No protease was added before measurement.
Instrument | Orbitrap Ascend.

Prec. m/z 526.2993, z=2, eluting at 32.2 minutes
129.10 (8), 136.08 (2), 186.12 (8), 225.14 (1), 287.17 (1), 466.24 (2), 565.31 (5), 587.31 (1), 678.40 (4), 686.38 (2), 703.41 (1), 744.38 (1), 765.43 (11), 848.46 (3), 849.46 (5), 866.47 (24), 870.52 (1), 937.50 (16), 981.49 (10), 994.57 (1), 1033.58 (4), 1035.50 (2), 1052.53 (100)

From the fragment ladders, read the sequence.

Precursor m/z 526.2993 at 2+ works out to 1050.584 Da neutral mass.

Reading from the C-terminal end, the y series starts at water plus a proton (19.018):
y? 466.24: +447.22 = a stretch that the mass alone does not identify
y? 565.31: +99.07 = V
y? 678.40: +113.09 = L/I
y? 765.43: +87.03 = S
y? 866.47: +101.04 = T
y? 994.57: +128.10 = K
The whole peptide (MH+) lies 57.02 above the last y ion, matching G

b series from the N-terminal end, starting value H+ (1.007):
b2 186.12: +185.11 = a mass that would fit G + K
b3 287.17: +101.05 = T
b? 870.52: +583.35 = a stretch that the mass alone does not identify
Spacing between the final b ion and MH+ minus water: 163.06 = Y

Across the two ladders, b 870.52 to the complement of y 466.24: 284.16 = a mass that would fit Q + R

From these steps alone: GKTSLV<284.16>Y. I and L are not distinguished.

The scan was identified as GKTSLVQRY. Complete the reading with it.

284.16: QR, 284.160 by calculation
Its calculated mass is 1050.582 Da, and the precursor gives 1050.584.

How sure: firm
Fragment annotation: 466.24 -> y3, 565.31 -> y4, 678.40 -> y5, 765.43 -> y6, 866.47 -> y7, 994.57 -> y8, 186.12 -> b2, 287.17 -> b3, 870.52 -> b8, 848.46 -> y7-H2O, 136.08 -> immonium Y